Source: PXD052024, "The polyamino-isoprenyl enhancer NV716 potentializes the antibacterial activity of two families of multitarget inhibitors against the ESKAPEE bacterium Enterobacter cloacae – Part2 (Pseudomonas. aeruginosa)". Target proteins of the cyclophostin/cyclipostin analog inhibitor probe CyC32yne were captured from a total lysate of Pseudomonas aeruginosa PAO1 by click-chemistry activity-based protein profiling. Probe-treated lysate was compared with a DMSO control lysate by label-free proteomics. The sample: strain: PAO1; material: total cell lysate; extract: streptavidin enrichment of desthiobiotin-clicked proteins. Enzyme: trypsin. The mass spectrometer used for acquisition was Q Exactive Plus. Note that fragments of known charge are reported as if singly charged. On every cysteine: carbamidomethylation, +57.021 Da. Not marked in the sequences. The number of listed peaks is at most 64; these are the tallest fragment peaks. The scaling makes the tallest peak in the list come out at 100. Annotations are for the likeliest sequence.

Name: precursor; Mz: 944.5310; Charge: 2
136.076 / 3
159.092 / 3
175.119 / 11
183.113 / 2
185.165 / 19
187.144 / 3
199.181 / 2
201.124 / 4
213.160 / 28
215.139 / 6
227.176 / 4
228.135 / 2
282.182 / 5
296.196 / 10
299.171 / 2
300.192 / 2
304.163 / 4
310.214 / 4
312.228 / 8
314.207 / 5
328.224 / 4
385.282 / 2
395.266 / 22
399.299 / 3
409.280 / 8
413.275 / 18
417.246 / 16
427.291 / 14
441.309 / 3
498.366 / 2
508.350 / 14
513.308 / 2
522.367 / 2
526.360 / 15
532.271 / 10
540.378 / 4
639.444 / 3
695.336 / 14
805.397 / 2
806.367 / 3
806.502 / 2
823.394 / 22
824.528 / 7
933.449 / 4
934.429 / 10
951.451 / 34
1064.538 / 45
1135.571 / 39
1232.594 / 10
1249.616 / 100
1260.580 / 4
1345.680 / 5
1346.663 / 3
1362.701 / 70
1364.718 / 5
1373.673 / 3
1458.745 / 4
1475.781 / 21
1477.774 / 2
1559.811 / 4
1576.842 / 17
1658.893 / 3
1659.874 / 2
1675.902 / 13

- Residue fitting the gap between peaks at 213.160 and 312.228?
  The distance between the peaks is 99.068, which fits the residue mass of valine (V), 99.068.

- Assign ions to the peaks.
  immonium Y: 136.076
y1: 175.119
internal-VT-H2O: 183.113
a2: 185.165
internal-TL-CO: 187.144
internal-LL-CO: 199.181
internal-VT: 201.124
b2: 213.160
internal-TL: 215.139
internal-LL: 227.176
internal-LN: 228.135
internal-VVT-H2O: 282.182
internal-VTL-H2O: 296.196
internal-LNA: 299.171
internal-VVT: 300.192
y2: 304.163
internal-TLL-H2O: 310.214
b3: 312.228
internal-VTL: 314.207
internal-TLL: 328.224
a4: 385.282
b4-H2O: 395.266
b4: 413.275
y3: 417.246
internal-VTLL: 427.291
a5: 498.366
b5-H2O: 508.350
b5: 526.360
y4: 532.271
b6: 639.444
y5: 695.336
y6-NH3: 806.367
y6: 823.394
b8: 824.528
y7-H2O: 933.449
y7-NH3: 934.429
y7: 951.451
y8: 1064.538
y9: 1135.571
y10-NH3: 1232.594
y10: 1249.616
y11-NH3: 1345.680
y11: 1362.701
y12: 1475.781
y13-NH3: 1559.811
y13: 1576.842
y14: 1675.902

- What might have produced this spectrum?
  IVVTLLNALQQYDLER
Match confidence: 99%
Other contenders: none

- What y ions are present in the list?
  y1, y2, y3, y4, y5, y6, y7, y8, y9, y10, y11, y12, y13 and y14.

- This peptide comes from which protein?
  Acetyl-CoA C-acyltransferase (thlA, A0A072ZN79), residues 360 to 375 (other genes whose proteins hold it: 3).